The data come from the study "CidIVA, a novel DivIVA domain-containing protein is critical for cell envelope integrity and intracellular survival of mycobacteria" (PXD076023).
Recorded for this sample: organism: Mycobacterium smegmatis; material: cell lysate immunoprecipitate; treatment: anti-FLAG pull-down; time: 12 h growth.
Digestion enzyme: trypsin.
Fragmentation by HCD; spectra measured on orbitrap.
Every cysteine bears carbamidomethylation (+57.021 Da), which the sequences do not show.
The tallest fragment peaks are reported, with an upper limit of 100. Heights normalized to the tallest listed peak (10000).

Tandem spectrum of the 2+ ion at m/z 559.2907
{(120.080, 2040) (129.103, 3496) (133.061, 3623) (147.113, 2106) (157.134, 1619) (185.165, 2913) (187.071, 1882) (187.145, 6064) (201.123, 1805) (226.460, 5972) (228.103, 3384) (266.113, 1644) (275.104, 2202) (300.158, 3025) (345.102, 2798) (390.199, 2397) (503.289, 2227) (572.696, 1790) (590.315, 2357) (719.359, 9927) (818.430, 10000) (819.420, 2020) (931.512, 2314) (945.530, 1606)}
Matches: {"ADIVESLGADK": 0.99}
Modified residues: none
Molecular formula: C47H80N12O19
Backbone bonds with an ion: 7 of 10
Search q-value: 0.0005
Neutral mass: 1116.567 Da
Residues the ladder does not order: A1-D2, G8-D10
Ion assignments: 147.113 -> y(1), 390.199 -> y(4), 503.289 -> y(5), 590.315 -> y(6), 719.359 -> y(7), 818.430 -> y(8), 931.512 -> y(9), 187.071 -> b(2), 300.158 -> b(3), 129.103 -> y(1)-H2O, 201.123 -> int. SL